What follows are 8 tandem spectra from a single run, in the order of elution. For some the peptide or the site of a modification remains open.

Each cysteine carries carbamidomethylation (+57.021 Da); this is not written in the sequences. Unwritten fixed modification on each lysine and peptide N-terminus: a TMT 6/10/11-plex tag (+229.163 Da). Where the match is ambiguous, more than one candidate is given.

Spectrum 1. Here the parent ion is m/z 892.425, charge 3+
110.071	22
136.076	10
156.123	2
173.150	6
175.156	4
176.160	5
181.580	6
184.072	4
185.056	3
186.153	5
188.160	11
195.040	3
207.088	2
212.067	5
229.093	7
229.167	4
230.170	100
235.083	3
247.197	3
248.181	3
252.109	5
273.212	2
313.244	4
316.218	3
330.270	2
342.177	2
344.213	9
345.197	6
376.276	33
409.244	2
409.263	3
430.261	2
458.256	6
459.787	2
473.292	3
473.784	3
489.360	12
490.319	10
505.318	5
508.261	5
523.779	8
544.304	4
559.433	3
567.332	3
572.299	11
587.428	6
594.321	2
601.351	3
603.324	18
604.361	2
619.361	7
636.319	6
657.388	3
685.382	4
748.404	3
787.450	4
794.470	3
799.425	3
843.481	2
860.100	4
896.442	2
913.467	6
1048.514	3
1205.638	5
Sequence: NNNINNIYDRGNNT(ph)NEEK picked at isotope +1 [possible]; else NNNINNIY(ph)DRGNNTNEEK picked at isotope +1 [possible]
Protein: Sentrin-specific protease 2, putative (PF3D7_0801700, C0H4Y4) | Observed mass: 2674.253 Da (M+1 peak)
Explained peaks (top candidate): y1 376.28 | y2 505.32 | y4 748.40 | b1 344.21 | b2 458.26 | b3 572.30 | b4 685.38 | b5 799.43 | b6 913.47 | b6-NH3 896.44 | a1 316.22 | a2 430.26 | a3 544.30 | a4 657.39 | int(NNI) 342.18 | immonium Y 136.08 | tag ion 230.17

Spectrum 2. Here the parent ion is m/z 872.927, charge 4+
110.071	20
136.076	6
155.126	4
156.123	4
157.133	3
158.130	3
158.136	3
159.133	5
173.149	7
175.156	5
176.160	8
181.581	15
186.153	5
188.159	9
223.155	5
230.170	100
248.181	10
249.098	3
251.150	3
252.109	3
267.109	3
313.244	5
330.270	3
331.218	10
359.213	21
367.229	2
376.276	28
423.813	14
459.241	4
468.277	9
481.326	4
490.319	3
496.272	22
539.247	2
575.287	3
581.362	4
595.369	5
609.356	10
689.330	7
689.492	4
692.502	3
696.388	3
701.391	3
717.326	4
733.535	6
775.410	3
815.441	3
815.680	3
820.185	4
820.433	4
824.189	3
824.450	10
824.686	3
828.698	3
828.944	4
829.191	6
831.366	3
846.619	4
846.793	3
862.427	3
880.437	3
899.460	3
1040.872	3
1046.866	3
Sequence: EHISS(ph)DKENS(ph)PNNNN(deam)NNDLKK [unlikely]; else EHISS(ph)DKENS(ph)PNNN(deam)NNNDLKK [unlikely]; else EHISS(ph)DKENS(ph)PNN(deam)NNNNDLKK [unlikely]; else EHISS(ph)DKENS(ph)PN(deam)NNNNNDLKK [unlikely]
Observed mass: 3487.679 Da
Explained peaks (top candidate): y1 376.28 | y2 733.54 | y3 846.62 | y3 2+ 423.81 | y4 2+ 481.33 | y6 2+ 595.37 | b1 359.21 | b2 496.27 | b3 609.36 | b4 696.39 | y8-NH3 2+ 701.39 | y10-NH3 2+ 815.44 | b6-H3PO4 880.44 | a1 331.22 | a2 468.28 | a3 581.36 | immonium H 110.07 | tag ion 230.17

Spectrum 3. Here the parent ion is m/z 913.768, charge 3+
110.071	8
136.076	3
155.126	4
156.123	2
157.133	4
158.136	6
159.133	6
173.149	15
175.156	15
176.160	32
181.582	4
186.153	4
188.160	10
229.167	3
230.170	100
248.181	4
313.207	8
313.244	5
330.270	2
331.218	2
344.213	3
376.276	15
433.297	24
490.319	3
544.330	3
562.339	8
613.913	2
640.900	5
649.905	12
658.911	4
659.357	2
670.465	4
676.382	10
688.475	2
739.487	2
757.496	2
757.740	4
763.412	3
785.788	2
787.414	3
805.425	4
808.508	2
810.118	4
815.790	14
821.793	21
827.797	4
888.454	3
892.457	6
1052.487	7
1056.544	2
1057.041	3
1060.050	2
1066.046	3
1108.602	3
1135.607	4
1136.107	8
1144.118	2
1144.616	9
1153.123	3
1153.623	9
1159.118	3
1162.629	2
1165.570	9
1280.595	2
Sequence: T(ph)KS(ph)S(ph)KDICSENEGK [possible]
Observed mass: 2738.282 Da
Explained peaks: y1 376.28 | y2 433.30 | y3 562.34 | y4 676.38 | y5 805.43 | y6 892.46 | y7 1052.49 | y8 1165.57 | y9 1280.60 | y3-H2O 544.33 | y4-NH3 659.36 | y5-H2O 787.41 | b2-H3PO4 670.47 | tag ion 230.17

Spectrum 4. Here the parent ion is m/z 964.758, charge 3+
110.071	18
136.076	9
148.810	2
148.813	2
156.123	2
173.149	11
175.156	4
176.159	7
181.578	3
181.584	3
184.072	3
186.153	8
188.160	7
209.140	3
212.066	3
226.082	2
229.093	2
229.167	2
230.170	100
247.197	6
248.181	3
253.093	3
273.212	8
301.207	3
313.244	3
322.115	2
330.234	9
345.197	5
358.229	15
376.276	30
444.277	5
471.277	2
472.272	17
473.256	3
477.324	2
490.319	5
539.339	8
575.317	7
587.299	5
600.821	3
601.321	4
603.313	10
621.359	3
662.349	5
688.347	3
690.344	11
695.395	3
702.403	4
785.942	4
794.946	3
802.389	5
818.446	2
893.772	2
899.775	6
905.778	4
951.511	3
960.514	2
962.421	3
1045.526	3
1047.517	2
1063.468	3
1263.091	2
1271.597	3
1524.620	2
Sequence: QNMSPS(ph)NNS(ph)LNDRNNNYYK picked at isotope +1 [likely]; else QNMS(ph)PSNNS(ph)LNDRNNNYYK picked at isotope +1 [unlikely]; else QNMS(ph)PS(ph)NNSLNDRNNNYYK picked at isotope +1 [unlikely]
Protein: KHDC4/BBP-like KH-domain type I domain-containing protein (PF3D7_0510100, Q8I403) | Observed mass: 2891.252 Da (M+1 peak)
Explained peaks (top candidate): y1 376.28 | y2 539.34 | y3 702.40 | y7 2+ 600.82 | b1 358.23 | b2 472.27 | b3 603.31 | b4 690.34 | a1 330.23 | a2 444.28 | a3 575.32 | a4 662.35 | immonium Y 136.08 | tag ion 230.17 | y7 2+ isotope 601.32

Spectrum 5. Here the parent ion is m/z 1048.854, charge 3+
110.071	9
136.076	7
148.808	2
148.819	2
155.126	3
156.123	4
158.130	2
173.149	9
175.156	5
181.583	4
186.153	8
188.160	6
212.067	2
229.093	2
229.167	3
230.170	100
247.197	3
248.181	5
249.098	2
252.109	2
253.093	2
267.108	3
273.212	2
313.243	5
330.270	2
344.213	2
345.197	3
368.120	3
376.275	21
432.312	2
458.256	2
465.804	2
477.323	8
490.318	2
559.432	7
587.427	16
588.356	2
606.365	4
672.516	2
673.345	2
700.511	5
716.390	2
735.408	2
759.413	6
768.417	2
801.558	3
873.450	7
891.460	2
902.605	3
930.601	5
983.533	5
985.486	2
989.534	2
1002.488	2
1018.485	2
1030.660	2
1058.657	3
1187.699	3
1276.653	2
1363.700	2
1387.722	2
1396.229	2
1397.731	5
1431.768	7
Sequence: KLTEQEEN(deam)GT(ph)KES(ph)SEETK [probable]
Theoretical neutral mass: 3143.5335 Da | Cleavages seen: 11 of 17 | Observed mass: 3143.540 Da
Explained peaks: y1 376.28 | y2 477.32 | y3 606.37 | y4 735.41 | b1 587.43 | b2 700.51 | b3 801.56 | b4 930.60 | b4 2+ 465.80 | b5 1058.66 | b6 1187.70 | b8 1431.77 | b8 2+ 716.39 | y3-H2O 588.36 | y6-H3PO4 891.46 | a1 559.43 | a2 672.52 | a4 902.61 | a5 1030.66 | tag ion 230.17

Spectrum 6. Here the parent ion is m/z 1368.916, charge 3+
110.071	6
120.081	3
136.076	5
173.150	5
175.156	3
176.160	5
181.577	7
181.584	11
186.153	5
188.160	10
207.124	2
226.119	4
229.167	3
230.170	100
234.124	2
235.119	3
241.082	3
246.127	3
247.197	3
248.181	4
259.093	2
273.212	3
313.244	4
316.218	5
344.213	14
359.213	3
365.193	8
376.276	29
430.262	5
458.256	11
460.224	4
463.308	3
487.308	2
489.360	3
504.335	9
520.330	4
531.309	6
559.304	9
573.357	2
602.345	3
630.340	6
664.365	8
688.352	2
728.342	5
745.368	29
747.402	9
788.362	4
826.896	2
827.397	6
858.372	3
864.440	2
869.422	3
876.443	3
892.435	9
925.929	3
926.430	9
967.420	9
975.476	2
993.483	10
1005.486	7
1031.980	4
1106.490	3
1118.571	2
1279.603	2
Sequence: NNTADFTPQRYDT(ph)DQT(ph)INFECIEEM(ox)CQK picked at isotope +2 [likely]
Observed mass: 4103.726 Da (M+2 peak)
Explained peaks: y1 376.28 | y2 504.34 | y3 664.37 | b1 344.21 | b2 458.26 | b3 559.30 | b4 630.34 | b5 745.37 | b6 892.44 | b7 993.48 | b12 2+ 826.90 | y2-NH3 487.31 | y4-CH4SO 747.40 | y5-CH4SO 876.44 | y6-CH4SO 1005.49 | y7-CH4SO 1118.57 | y11-NH3 2+ 858.37 | b5-NH3 728.34 | b7-H2O 975.48 | b14-H3PO4 2+ 925.93 | a1 316.22 | a2 430.26 | a3 531.31 | a4 602.35 | a6 864.44 | immonium F 120.08 | immonium Y 136.08 | tag ion 230.17 | b12 2+ isotope 827.40 | b14-H3PO4 2+ isotope 926.43

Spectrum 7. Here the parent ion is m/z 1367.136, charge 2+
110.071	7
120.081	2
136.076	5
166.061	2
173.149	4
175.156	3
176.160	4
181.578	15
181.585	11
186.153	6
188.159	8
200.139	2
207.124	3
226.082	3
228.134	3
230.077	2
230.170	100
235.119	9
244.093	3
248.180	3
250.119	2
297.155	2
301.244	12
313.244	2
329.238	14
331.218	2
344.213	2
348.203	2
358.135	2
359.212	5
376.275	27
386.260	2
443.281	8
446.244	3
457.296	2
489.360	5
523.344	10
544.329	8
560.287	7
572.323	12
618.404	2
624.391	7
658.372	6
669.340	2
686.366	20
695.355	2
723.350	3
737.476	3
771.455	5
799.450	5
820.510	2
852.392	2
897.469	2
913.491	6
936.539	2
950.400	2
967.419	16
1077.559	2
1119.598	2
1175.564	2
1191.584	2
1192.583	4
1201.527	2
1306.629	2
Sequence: VNENINYDNIS(ph)NDT(ph)LTFK picked at isotope +1 [probable]
Theoretical neutral mass: 2731.2549 Da | Cleavages seen: 11 of 17 | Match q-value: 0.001 | Protein: DUF4211 domain-containing protein (PF3D7_1357400, A0A5K1K8N6) | Observed mass: 2732.257 Da (M+1 peak)
Explained peaks: y1 376.28 | y2 523.34 | y3 624.39 | y4 737.48 | y13 2+ 967.42 | b1 329.24 | b2 443.28 | b3 572.32 | b4 686.37 | b5 799.45 | b6 913.49 | b8 1191.58 | y5-H3PO4 820.51 | b4-NH3 669.34 | a1 301.24 | a3 544.33 | a4 658.37 | a5 771.46 | int(NEN) 358.14 | immonium F 120.08 | immonium Y 136.08 | tag ion 230.17 | b8 isotope 1192.58

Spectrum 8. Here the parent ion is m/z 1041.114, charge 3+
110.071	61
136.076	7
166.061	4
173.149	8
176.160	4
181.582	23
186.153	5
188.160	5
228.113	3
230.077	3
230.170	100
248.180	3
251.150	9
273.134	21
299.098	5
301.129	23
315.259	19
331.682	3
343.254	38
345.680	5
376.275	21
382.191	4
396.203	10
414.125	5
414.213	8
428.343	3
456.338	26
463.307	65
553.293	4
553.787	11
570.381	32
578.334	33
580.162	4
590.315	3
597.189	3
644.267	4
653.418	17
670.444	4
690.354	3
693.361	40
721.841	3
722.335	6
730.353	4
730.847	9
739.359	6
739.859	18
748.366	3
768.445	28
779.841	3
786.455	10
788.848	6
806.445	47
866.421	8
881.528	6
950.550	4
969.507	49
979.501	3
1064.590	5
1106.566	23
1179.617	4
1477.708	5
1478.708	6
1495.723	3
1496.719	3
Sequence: LLNT(ph)DLS(ph)NDS(ph)NDMIHYIDDSK [confident]
Theoretical neutral mass: 3120.3207 Da | Cleavages seen: 12 of 20 | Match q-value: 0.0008 | Protein: phosphatidylinositol 3-kinase (PF3D7_0515300, Q8I3V5) | Observed mass: 3120.320 Da
Explained peaks: y1 376.28 | y2 463.31 | y3 578.33 | y4 693.36 | y5 806.45 | y6 969.51 | y7 1106.57 | y7 2+ 553.79 | b1 343.25 | b2 456.34 | b3 570.38 | b5 866.42 | b6 979.50 | b4-H3PO4 653.42 | b5-H3PO4 768.45 | b6-H3PO4 881.53 | a1 315.26 | a2 428.34 | int(ND) 230.08 | int(IH) 251.15 | int(HY-CO) 273.13 | int(HY) 301.13 | int(MIH) 382.19 | int(IHY) 414.21 | immonium H 110.07 | immonium Y 136.08 | tag ion 230.17

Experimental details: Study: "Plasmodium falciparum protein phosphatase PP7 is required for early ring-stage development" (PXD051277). In terms of species, the sample is from Plasmodium falciparum 3D7. The sample: strain: 3D7 DiCre PP7-HA:loxP; material: schizonts (saponin-lysed parasite pellet); medium: RPMI 1640 with Albumax II in human erythrocytes; extract: SMOAC phosphopeptide enrichment, basic reversed-phase fractionation; tmt channels: vehicle (DMSO) vs rapamycin-induced PP7 disruption, 5 each; fraction: fraction 4. Protease for the digest: trypsin. Run on Orbitrap Eclipse, fragmented with HCD.